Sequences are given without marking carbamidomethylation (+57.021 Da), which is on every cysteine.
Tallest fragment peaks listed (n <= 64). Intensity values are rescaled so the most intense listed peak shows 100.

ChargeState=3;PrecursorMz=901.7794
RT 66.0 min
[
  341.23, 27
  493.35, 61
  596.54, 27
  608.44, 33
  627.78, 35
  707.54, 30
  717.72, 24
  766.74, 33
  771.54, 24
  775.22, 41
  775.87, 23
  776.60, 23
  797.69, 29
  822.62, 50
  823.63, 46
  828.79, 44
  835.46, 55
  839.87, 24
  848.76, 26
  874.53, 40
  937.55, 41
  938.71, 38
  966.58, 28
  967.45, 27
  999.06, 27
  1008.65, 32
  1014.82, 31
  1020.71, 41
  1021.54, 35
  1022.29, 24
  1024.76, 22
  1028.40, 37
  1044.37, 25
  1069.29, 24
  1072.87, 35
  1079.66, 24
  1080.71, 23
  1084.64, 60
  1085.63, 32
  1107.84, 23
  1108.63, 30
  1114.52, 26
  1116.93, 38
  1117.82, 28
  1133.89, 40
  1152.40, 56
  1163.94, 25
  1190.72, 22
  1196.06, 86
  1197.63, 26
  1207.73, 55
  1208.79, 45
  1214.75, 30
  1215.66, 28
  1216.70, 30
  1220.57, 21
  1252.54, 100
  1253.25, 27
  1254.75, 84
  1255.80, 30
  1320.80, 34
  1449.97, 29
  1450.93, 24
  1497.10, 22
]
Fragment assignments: 493.35 -> y4, 608.44 -> y5, 707.54 -> y6, 797.69 -> y22^3, 822.62 -> y7, 835.46 -> y23^3, 848.76 -> y15^2, 937.55 -> y8, 966.58 -> y17^2, 999.06 -> b19^2, 1008.65 -> b10, 1079.66 -> b11, 1084.64 -> y9, 1085.63 -> y9 isotope, 1107.84 -> y20-18^2, 1116.93 -> y20^2, 1152.40 -> y21^2, 1190.72 -> b12-17, 1196.06 -> y22^2, 1197.63 -> y10, 1207.73 -> b12, 1208.79 -> b12 isotope, 1252.54 -> y23^2, 1254.75 -> y11, 1255.80 -> y11 isotope, 1320.80 -> b13, 1449.97 -> b14, 1450.93 -> b14 isotope
Putative peptide: TVLSANADHVAQIEGLM[Oxidation]DDVDFKAK (confidence 0.99)
PTMs: oxidation on M17 | Bonds covered: 17 of 24 | Observed mass: 2702.316 Da | Order taken from the database: T1-V2, N6-D8, H9-V10, F22-K25

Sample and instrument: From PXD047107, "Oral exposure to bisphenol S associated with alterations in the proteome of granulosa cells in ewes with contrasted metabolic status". The specimen is from Ovis aries. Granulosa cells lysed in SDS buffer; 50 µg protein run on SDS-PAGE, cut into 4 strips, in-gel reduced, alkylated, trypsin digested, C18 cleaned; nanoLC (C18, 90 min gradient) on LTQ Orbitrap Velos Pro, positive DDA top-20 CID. Experimental condition: strain: Ile-de-France; material: granulosa cells from preovulatory follicles; fraction: gel band 1. The digesting enzyme was trypsin. The mass spectrometer used for acquisition was LTQ Orbitrap Velos. Fragment tolerance: 0.5 m/z.